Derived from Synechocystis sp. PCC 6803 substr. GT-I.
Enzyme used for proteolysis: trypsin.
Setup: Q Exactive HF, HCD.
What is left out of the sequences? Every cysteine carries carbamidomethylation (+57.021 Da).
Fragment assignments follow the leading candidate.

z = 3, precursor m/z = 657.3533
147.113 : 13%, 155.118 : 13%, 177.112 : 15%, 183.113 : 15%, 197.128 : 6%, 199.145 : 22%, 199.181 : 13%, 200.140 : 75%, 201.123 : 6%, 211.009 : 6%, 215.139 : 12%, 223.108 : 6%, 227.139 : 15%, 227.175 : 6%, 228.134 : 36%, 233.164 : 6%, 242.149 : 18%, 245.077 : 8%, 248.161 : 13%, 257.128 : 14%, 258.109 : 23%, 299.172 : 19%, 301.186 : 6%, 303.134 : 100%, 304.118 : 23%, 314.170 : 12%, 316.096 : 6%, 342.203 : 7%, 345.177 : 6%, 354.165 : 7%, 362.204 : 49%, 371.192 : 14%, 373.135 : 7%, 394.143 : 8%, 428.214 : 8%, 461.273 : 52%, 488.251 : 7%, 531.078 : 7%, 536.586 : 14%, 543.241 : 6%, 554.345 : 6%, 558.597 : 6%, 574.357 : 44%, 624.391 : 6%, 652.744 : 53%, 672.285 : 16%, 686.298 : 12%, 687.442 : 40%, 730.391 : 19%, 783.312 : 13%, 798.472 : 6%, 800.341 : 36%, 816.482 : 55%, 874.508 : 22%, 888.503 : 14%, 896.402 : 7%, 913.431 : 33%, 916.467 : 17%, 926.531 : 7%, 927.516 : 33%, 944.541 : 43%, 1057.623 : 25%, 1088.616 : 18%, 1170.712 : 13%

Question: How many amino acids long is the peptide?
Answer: Residues: 17.

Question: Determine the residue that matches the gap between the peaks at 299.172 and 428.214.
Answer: The separation is 129.042, consistent with glutamate (E) at residue mass 129.043.

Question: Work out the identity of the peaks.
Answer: 147.113 (y1); 199.181 (int(LL-CO)); 200.140 (a2); 227.175 (int(LL)); 228.134 (b2); 242.149 (int(QL)); 245.077 (int(ED)); 248.161 (y2); 258.109 (int(EQ)); 299.172 (b3); 314.170 (int(LAE)); 345.177 (y3-NH3); 362.204 (y3); 371.192 (int(EQL)); 373.135 (int(DEQ)); 428.214 (b4); 461.273 (y4); 543.241 (b5); 574.357 (y5); 672.285 (b6); 687.442 (y6); 783.312 (b7-NH3); 798.472 (y7-H2O); 800.341 (b7); 816.482 (y7); 896.402 (b8-NH3); 913.431 (b8); 926.531 (y8-H2O); 927.516 (y8-NH3); 944.541 (y8); 1057.623 (y9); 1170.712 (y10)

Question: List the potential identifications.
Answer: NLAEDEQLLQELLVNTK
How sure: confident

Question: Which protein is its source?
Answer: Anthranilate synthase component I-like protein (trpE2, P74130), residues 313 to 329.